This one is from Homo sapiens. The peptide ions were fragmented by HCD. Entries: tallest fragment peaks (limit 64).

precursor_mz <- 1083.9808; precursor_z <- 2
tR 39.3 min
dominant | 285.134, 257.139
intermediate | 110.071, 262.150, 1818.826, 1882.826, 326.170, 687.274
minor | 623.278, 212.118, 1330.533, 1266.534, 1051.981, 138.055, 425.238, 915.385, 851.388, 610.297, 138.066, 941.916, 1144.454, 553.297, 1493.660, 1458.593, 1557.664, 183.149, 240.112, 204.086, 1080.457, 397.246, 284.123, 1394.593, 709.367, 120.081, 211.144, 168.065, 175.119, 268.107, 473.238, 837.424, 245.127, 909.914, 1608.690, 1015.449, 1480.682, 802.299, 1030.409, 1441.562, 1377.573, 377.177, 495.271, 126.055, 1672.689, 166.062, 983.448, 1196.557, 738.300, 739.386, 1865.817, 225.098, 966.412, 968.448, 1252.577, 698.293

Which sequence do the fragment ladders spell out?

Neutral mass 2165.947 Da (precursor m/z 1083.9808, 2+).

Start at 19.018 (water plus a proton) and follow the y series from the C-terminus:
y1 175.119: +156.101 = R
y2 262.150: +87.031 = S
y3 377.177: +115.027 = D
y5 687.274: +310.097 = a mass that would fit M(+15.99) + Y
y6 802.299: +115.025 = D
y7 915.385: +113.086 = L/I
y8 1030.409: +115.024 = D
y9 1144.454: +114.045 = N
y10 1330.533: +186.079 = W
y11 1458.593: +128.060 = Q
y12 1557.664: +99.071 = V
y13 1672.689: +115.025 = D
y15 1882.826: +210.137 = a mass that would fit L/I + P
Interval from the last y ion to the full peptide (MH+): 284.13 = a mass that would fit F + H

From a start of one proton (1.007), the b ions read from the N-terminal end:
b2 285.134: +284.127 = a mass that would fit F + H
b4 495.271: +210.137 = a mass that would fit L/I + P
b5 610.297: +115.026 = D
b6 709.367: +99.070 = V
b7 837.424: +128.057 = Q
b? 1252.577: +415.153 = unidentified residues
b? 1480.682: +228.105 = a mass that would fit D + L/I, or E + V, or M + P, or N + N

These steps get as far as (284.127 Da)(210.137 Da)DVQWNDLD(310.097 Da)DSR, leaving the gaps open. I and L are not distinguished.

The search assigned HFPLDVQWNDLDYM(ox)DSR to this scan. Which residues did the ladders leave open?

HF weighs 284.127, for the gap of 284.127.
PL weighs 210.137, for the gap of 210.137.
YM(ox) weighs 310.099, for the gap of 310.097.
The peptide's calculated mass is 2165.948 Da.

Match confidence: 99%
Assigned peaks:
110.07 H immonium
120.08 F immonium
175.12 y1
183.15 int(PL-CO)
211.14 int(PL)
245.13 y2-NH3
257.14 a2
262.15 y2
285.13 b2
326.17 int(PLD)
377.18 y3
425.24 int(PLDV)
473.24 int(FPLD)
495.27 b4
553.30 int(PLDVQ)
610.30 b5
623.28 y5-CH4SO
687.27 y5
709.37 b6
738.30 y6-CH4SO
802.30 y6
837.42 b7
851.39 y7-CH4SO
909.91 y15-CH4SO²⁺
915.39 y7
941.92 y15²⁺
966.41 y8-CH4SO
983.45 y16-CH4SO²⁺
1015.45 y16²⁺
1030.41 y8
1051.98 prec-CH4SO²⁺
1080.46 y9-CH4SO
1144.45 y9
1252.58 b10
1266.53 y10-CH4SO
1330.53 y10
1394.59 y11-CH4SO
1441.56 y11-NH3
1458.59 y11
1480.68 b12
1493.66 y12-CH4SO
1557.66 y12
1608.69 y13-CH4SO
1672.69 y13
1818.83 y15-CH4SO
1882.83 y15